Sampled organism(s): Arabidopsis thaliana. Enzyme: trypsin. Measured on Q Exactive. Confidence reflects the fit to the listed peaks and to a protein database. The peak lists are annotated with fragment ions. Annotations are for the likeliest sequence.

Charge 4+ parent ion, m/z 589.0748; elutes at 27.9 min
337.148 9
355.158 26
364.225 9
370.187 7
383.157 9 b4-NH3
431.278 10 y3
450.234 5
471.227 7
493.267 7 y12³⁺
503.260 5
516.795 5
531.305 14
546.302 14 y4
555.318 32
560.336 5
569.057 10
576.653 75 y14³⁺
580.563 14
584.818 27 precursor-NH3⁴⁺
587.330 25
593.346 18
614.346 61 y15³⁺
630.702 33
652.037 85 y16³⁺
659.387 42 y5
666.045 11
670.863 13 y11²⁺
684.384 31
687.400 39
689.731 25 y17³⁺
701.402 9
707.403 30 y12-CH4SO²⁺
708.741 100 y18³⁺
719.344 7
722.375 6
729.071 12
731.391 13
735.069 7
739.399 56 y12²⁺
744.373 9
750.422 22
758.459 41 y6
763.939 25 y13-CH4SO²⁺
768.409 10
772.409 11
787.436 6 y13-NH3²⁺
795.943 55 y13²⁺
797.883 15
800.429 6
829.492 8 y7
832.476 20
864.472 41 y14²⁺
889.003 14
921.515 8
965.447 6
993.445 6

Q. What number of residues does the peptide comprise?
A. The peptide has 20 residues.

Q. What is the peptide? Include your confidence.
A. DNGLLLHIHRAM[Oxidation]HAVIDRQK
Assignment confidence: confident
Competing matches: none close

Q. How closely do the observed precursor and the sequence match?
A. Calculation gives m/z 589.0722, hence an error of +4.4 ppm.